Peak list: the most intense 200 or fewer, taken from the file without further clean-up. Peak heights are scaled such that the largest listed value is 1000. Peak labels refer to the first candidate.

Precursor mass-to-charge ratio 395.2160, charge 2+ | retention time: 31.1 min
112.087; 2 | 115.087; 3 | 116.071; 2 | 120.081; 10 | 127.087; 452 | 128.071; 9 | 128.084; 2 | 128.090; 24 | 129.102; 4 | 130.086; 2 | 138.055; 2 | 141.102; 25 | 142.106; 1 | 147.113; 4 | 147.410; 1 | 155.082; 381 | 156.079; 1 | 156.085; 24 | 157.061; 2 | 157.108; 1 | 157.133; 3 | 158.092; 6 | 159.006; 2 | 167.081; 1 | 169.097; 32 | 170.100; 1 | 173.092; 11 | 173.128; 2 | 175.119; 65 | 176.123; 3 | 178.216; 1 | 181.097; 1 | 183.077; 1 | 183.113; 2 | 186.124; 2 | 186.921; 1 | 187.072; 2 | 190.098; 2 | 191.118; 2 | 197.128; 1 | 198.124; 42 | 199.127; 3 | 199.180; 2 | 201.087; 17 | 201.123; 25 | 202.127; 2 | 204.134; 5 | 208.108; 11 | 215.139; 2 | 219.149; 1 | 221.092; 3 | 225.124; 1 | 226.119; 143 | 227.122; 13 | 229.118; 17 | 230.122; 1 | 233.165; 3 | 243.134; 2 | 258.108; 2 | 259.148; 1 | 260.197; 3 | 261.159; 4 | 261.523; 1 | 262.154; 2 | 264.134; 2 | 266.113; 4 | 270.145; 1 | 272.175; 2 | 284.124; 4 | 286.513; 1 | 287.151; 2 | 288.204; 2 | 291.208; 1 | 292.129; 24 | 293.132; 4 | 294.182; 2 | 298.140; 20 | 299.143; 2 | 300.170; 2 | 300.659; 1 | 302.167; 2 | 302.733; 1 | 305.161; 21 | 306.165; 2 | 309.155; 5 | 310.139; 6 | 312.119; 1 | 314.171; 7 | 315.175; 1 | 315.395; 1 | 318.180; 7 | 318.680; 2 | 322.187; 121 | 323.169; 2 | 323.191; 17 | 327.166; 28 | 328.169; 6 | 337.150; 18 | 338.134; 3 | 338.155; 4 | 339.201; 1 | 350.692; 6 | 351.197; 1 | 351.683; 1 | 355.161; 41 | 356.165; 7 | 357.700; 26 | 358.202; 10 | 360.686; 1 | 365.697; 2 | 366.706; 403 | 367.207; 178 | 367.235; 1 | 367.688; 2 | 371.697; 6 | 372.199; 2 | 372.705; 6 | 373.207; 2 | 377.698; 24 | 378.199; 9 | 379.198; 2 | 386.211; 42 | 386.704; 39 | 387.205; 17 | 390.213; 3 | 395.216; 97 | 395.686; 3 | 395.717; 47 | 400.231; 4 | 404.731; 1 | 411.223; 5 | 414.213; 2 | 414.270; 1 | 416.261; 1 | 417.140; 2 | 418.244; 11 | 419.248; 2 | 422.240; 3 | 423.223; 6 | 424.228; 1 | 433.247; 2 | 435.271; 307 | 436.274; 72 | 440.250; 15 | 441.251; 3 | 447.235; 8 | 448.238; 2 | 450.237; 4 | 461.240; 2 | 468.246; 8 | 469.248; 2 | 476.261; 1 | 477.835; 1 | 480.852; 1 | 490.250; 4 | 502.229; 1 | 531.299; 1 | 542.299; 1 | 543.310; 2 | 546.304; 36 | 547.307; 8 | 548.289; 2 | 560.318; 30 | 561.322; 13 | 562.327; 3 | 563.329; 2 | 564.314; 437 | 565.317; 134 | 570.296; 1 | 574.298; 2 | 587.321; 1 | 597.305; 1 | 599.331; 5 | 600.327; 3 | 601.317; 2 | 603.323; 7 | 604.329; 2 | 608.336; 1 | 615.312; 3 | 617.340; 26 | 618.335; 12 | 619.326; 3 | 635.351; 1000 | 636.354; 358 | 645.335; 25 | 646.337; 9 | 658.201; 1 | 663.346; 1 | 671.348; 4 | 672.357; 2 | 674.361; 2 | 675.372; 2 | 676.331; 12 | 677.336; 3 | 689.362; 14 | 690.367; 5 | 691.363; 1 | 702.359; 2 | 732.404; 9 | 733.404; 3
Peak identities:
- 175.119: y1
- 322.187: y2
- 435.271: y3
- 564.314: y4
- 635.351: y5
- 318.180: y5 2+
- 732.404: y6
- 366.706: y6 2+
- 155.082: b2
- 226.119: b3
- 355.161: b4
- 468.246: b5
- 615.312: b6
- 157.108: y1-H2O
- 158.092: y1-NH3
- 305.161: y2-NH3
- 418.244: y3-NH3
- 546.304: y4-H2O
- 617.340: y5-H2O
- 357.700: y6-H2O 2+
- 208.108: b3-H2O
- 337.150: b4-H2O
- 450.237: b5-H2O
- 597.305: b6-H2O
- 127.087: a2
- 198.124: a3
- 327.166: a4
- 440.250: a5
- 587.321: a6
- 386.211: p-H2O 2+
- 386.704: p-NH3 2+
- 395.216: p 2+
- 141.102: int PA-CO
- 169.097: int PA
- 173.092: int AE-CO
- 183.077: int AE-H2O
- 201.087: int AE
- 215.139: int EL-CO
- 225.124: int EL-H2O
- 233.165: int LF-CO
- 243.134: int EL
- 261.159: int LF
- 298.140: int PAE
- 314.171: int AEL
- 411.223: int PAEL
- 461.240: int AELF
- 112.087: Imm-R-NH3
- 120.081: Imm-F
- 128.090: a2 iso1
- 142.106: int PA-CO iso1
- 156.085: b2 iso1
- 170.100: int PA iso1
- 176.123: y1 iso1
- 199.127: a3 iso1
- 227.122: b3 iso1
- 299.143: int PAE iso1
- 306.165: y2-NH3 iso1
- 315.175: int AEL iso1
- 318.680: y5 2+ iso1
- 323.191: y2 iso1
- 328.169: a4 iso1
- 338.155: b4-H2O iso1
- 356.165: b4 iso1
- 358.202: y6-H2O 2+ iso1
- 367.207: y6 2+ iso1
- 387.205: p-NH3 2+ iso1
- 395.717: p 2+ iso1
- 419.248: y3-NH3 iso1
- 436.274: y3 iso1
- 441.251: a5 iso1
- 469.248: b5 iso1
- 547.307: y4-H2O iso1
- 565.317: y4 iso1
- 636.354: y5 iso1
- 733.404: y6 iso1
ID: GPAELFR
Confidence in the match: 99%
PTMs: none | Chemical formula: C36H56N10O10 | Matched intensity: 91% | Backbone bonds with an ion: 6 of 6 | Measured neutral mass: 788.417 Da | Order not fixed by the main ion series: none

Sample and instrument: Sample conditions: run type: standard. Precursors were fragmented using HCD. Sample: chemically synthesised peptides.